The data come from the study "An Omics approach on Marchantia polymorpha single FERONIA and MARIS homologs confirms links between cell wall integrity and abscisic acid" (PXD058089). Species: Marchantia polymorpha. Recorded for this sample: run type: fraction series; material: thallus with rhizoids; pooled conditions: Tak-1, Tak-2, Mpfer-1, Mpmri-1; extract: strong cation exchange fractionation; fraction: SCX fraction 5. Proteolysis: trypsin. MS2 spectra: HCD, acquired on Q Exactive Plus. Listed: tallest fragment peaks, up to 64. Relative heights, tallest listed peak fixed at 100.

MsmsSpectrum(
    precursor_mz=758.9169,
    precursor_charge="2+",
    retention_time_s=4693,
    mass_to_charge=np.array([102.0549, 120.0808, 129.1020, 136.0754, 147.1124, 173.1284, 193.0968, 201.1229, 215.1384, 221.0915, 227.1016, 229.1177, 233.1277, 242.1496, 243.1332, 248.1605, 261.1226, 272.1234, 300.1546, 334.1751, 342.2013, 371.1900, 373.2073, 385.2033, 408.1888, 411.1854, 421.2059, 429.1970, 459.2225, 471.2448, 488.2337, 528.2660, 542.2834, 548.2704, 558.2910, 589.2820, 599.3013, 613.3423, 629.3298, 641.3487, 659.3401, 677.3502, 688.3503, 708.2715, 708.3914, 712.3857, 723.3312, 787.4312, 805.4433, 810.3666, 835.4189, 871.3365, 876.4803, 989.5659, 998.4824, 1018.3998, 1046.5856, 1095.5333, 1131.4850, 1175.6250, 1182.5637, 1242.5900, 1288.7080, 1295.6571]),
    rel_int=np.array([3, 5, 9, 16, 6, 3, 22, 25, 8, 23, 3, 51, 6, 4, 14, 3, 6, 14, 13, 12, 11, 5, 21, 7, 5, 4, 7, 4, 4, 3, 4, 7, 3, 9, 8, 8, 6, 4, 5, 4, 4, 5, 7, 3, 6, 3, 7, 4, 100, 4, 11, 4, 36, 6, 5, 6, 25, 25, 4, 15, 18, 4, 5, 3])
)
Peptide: VEIEGLAPPTYVTK (confident, 99%)
Precursor mass error: +0.5 ppm
Explained intensity: 59%
Precursor neutral mass: 1515.819 Da
Interpreted peaks: 805.44 (y7), 229.12 (b2), 876.48 (y8), 201.12 (a2), 1046.59 (y10), 136.08 (imm. Y), 1175.63 (y11), 243.13 (internal-EI), 300.15 (internal-IEG), 342.20 (b3), 129.10 (y1-H2O), 558.29 (internal-PPTYV), 215.14 (internal-EI-CO), 528.27 (b5), 147.11 (y1), 989.57 (y9), 708.39 (y6), 371.19 (internal-EGLA), 1288.71 (y12), 787.43 (y7-H2O), 459.22 (internal-PPTY), 429.20 (internal-EIEG), 659.34 (internal-PPTYVT), 242.15 (internal-GLA), 641.35 (b6), 471.24 (b4), 712.39 (b7), 248.16 (y2), 102.05 (imm. E)
Another precursor seems to contribute: GYISPYFVTDPEK/2 at m/z 758.37, with 221.09 (b2), 334.18 (b3), 373.21 (y3), 421.21 (b4), 488.23 (y4), 589.28 (y5), 688.35 (y6), 835.42 (y7), 998.48 (y8), 1095.53 (y9), 1182.56 (y10), 1295.66 (y11)